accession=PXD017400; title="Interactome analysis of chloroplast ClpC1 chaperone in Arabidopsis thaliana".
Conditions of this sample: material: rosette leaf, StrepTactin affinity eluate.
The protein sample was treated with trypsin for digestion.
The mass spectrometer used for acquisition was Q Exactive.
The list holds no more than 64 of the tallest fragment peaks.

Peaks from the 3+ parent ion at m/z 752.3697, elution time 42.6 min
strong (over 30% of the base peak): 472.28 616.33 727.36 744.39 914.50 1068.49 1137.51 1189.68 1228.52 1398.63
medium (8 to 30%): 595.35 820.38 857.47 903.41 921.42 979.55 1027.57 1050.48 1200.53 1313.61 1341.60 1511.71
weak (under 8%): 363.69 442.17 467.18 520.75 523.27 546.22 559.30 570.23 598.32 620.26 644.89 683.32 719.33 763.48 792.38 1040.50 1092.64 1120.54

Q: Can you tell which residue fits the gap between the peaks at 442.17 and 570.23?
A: Spacing 128.06 -> glutamine (Q), residue mass 128.06.

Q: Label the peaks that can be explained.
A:
y7-H2O^2+	363.69
b4	442.17
y4	472.28
internal HTFC(cam)	546.22
y5	559.30
b5	570.23
y6-H2O	598.32
y6	616.33
b6	683.32
y7-NH3	727.36
y7	744.39
a7	792.38
b7	820.38
y8	857.47
b8-H2O	903.41
y9	914.50
b8	921.42
y10	1027.57
a9	1040.50
b9-H2O	1050.48
b9	1068.49
a10	1200.53
b10	1228.52
a11	1313.61
b11	1341.60
b12	1398.63
b13	1511.71

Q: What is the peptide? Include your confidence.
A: (pyro)-QWGSQLHTFC(cam)IGLQGSPDLK, secure

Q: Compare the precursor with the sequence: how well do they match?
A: Calculated m/z: 752.3686; error: +1.4 ppm.